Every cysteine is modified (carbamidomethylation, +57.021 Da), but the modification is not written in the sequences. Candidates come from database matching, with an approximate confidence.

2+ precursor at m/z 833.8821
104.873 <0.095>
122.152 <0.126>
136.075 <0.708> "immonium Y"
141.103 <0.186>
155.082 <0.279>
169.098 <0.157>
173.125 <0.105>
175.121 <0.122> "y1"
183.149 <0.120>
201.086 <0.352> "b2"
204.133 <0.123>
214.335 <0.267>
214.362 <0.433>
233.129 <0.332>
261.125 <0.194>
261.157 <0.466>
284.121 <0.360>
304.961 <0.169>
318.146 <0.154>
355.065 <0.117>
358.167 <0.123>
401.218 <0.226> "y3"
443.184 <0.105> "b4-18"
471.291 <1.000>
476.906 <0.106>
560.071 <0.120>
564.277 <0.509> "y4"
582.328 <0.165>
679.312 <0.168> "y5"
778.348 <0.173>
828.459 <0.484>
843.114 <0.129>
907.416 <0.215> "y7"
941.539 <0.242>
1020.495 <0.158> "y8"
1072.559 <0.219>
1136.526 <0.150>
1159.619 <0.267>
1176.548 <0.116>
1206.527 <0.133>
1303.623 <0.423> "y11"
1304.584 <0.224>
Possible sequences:
1. AEYPADLEVDYPER - 0.99
Mass error: -1.5 ppm | Explained intensity: 29% | Bond coverage: 8 of 13
Probable second peptide in the scan: STGPYSMITQQPLGGK (2+, m/z 832.92): y2 204.133, y3 261.157, y5 471.291, y8 828.459, y9 941.539, y11 1159.619

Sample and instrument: Material from Mycobacterium tuberculosis was analysed. Experimental condition: material: cells; medium: Middlebrook 7H9 with OADC; extract: whole-cell lysate, in-gel trypsin digest. Digestion: trypsin. Acquired on Q Exactive.